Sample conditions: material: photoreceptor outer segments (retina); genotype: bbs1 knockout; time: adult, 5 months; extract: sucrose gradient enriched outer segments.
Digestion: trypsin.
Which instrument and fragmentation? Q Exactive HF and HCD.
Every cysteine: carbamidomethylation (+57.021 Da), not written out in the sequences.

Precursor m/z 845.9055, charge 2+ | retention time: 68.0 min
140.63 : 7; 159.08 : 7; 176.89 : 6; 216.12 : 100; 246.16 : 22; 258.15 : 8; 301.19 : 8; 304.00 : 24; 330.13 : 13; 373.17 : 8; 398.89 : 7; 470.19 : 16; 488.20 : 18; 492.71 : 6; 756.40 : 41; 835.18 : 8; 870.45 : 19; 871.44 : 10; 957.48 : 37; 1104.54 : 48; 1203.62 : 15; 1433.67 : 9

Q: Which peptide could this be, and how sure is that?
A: SAVDDVFSNPANIDAR
Probability: 0.99

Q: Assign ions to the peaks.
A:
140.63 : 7 [?]; 159.08 : 7 [b2]; 176.89 : 6 [?]; 216.12 : 100 [?]; 246.16 : 22 [y2]; 258.15 : 8 [b3]; 301.19 : 8 [?]; 304.00 : 24 [?]; 330.13 : 13 [internal VDD]; 373.17 : 8 [b4]; 398.89 : 7 [?]; 470.19 : 16 [b5-H2O]; 488.20 : 18 [b5]; 492.71 : 6 [?]; 756.40 : 41 [y7]; 835.18 : 8 [?]; 870.45 : 19 [y8]; 871.44 : 10 [?]; 957.48 : 37 [y9]; 1104.54 : 48 [y10]; 1203.62 : 15 [y11]; 1433.67 : 9 [y13]

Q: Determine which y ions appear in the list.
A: y2, y7, y8, y9, y10, y11 and y13.

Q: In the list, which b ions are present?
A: b2, b3, b4 and b5.

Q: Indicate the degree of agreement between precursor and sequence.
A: Compared with the calculated m/z (845.9052), the error amounts to +0.4 ppm.

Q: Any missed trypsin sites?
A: Missed sites: 0.